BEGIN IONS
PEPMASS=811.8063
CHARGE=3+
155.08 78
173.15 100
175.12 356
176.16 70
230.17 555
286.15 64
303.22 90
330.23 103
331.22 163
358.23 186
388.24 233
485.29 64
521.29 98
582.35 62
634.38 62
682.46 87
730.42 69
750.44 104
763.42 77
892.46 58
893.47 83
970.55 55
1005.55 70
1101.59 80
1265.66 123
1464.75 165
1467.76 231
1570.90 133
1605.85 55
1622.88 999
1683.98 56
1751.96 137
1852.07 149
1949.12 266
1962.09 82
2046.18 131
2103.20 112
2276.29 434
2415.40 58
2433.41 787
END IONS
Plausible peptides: {"(tmt)-TGPPPALGGK(tmt)EC(cam)QPLLLAR": "very strong"}
Modified residues: a TMT 6/10/11-plex tag on the N-terminus, a TMT 6/10/11-plex tag on K10 and carbamidomethylation on C12
Formula: C103[13C]8H187N27[15N]2O29S
Monoisotopic mass: 2432.3979 Da
Precursor mass error: -0.4 ppm
Intensity explained: 53%
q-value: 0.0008
Protein: Zinc finger protein 516 (ZNF516, Q92618)
Residues: 816-834
Species: Homo sapiens
Precursor neutral mass: 2432.397 Da
Labelled peaks: {"y1": 175.12, "y6": 682.46, "y8": 970.55, "y12": 1570.90, "y13": 1683.98, "y15": 1852.07, "y16": 1949.12, "y17": 2046.18, "y18": 2103.20, "b1": 331.22, "b2": 388.24, "b3": 485.29, "b4": 582.35, "b6": 750.44, "b13": 1751.96, "b15": 1962.09, "a1": 303.22, "parent": 2433.41, "cleaved tag": 230.17}

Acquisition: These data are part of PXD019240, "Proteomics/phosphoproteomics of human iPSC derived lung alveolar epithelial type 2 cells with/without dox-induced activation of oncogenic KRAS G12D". The sample originates from Homo sapiens. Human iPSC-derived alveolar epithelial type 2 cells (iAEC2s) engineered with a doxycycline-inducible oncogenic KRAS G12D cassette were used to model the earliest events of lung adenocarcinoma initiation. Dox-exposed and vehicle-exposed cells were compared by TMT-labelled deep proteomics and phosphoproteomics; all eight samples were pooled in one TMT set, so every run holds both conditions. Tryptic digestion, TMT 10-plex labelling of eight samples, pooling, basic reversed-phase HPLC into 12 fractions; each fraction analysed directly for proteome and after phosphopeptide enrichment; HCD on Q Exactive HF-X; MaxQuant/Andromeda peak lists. Recorded for this sample: strain: iPSC line with NKX2-1 GFP and SFTPC tdTomato reporters; material: iPSC-derived alveolar epithelial type 2 cells; genotype: doxycycline-inducible KRAS G12D in AAVS1; extract: whole proteome; tmt mix: doxycycline vs vehicle. Digestion protease: trypsin. Note that the instrument was Q Exactive HF-X. These are deconvoluted peaks, so an ion of higher charge, the precursor included, can appear at its 1+ m/z.